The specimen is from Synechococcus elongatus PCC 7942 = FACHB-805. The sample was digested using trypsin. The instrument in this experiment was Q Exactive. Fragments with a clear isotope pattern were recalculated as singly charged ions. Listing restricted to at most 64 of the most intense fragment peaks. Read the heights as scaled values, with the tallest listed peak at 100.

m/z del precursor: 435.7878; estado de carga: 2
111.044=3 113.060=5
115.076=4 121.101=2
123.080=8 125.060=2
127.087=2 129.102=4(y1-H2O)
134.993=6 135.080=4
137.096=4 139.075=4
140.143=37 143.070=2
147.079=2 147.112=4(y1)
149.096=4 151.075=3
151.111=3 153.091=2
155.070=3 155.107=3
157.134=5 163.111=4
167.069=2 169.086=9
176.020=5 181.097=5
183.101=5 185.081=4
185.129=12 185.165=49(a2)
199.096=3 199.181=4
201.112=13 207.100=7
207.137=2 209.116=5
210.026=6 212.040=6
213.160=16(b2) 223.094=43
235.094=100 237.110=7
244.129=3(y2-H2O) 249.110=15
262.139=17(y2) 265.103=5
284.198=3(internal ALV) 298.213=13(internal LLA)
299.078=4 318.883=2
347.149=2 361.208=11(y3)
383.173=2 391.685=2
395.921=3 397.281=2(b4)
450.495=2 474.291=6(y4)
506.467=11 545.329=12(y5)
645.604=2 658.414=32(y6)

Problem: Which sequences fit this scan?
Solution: VLLALVDK
Chance of being right: 0.99
Other possibilities: none close

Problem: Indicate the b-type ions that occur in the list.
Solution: b2 and b4.

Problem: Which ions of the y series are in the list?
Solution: y1, y2, y3, y4, y5 and y6.